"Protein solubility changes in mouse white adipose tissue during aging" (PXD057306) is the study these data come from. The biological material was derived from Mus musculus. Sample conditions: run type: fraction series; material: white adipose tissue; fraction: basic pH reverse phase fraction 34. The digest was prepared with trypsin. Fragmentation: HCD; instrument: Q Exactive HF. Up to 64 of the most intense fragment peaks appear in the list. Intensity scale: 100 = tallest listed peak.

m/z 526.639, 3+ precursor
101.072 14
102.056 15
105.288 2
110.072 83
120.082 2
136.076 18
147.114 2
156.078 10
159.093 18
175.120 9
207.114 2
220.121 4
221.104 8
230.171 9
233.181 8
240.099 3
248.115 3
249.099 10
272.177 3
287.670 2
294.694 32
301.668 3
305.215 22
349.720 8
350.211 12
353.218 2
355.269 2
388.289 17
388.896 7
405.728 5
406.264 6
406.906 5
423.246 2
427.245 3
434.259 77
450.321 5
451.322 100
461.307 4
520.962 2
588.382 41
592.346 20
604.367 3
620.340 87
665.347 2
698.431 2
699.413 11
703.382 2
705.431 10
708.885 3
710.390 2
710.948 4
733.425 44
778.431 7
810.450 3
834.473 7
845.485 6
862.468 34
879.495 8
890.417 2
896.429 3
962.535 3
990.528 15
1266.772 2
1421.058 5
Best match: [TMTpro]-EWLEQHK[TMTpro]
Confidence: secure, 99%
Also possible: none found
Chemical formula: C60[13C]14H114N14[15N]4O19 | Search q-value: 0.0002 | Source protein: ADP-ribose glycohydrolase MACROD1 (Macrod1, Q922B1) | Residues: 287-293 | Species: Mus musculus | Precursor neutral mass: 1576.895 Da | Residues the ladder does not order: none
Peak annotations: Q immonium at 101.072 | E immonium at 102.056 | H immonium at 110.072 | W immonium at 159.093 | y2 2+ at 294.694 | cleaved tag at 305.215 | y3-NH3 2+ at 350.211 | a1 at 406.264 | y4 2+ at 423.246 | b1 at 434.259 | y1 at 451.322 | p-NH3 3+ at 520.962 | y2 at 588.382 | a2 at 592.346 | b2 at 620.340 | y3-H2O at 698.431 | y3-NH3 at 699.413 | a3 at 705.431 | b3 at 733.425 | a4 at 834.473 | y4 at 845.485 | b4 at 862.468 | a5 at 962.535 | b5 at 990.528